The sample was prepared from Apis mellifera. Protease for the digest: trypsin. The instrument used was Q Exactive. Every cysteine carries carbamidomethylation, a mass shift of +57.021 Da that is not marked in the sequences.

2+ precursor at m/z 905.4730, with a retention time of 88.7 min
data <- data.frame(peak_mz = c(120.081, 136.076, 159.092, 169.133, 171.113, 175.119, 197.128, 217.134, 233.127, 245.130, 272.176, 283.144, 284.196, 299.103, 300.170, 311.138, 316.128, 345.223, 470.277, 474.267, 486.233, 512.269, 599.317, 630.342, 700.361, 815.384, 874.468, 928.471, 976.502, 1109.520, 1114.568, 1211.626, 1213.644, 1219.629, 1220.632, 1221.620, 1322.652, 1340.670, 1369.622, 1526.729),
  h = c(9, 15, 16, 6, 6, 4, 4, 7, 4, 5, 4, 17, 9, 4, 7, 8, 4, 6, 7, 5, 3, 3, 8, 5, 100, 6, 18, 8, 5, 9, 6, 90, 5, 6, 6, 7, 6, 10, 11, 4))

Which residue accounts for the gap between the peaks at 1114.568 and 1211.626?
The residue matching the gap of 97.058 is proline (P), residue mass 97.053.

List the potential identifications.
GLLWEPSVLDPEEGIR (0.99)

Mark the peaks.
175.12 is y1, 345.22 is y3, 474.27 is y4, 700.36 is y6, 815.38 is y7, 928.47 is y8, 1114.57 is y10, 1211.63 is y11, 1340.67 is y12, 1526.73 is y13, 171.11 is b2, 284.20 is b3, 470.28 is b4, 599.32 is b5, 1322.65 is y12-18, 272.18 is int LW-28, 300.17 is int LW, 316.13 is int WE, 512.27 is int PSVLD, 159.09 is imm(W)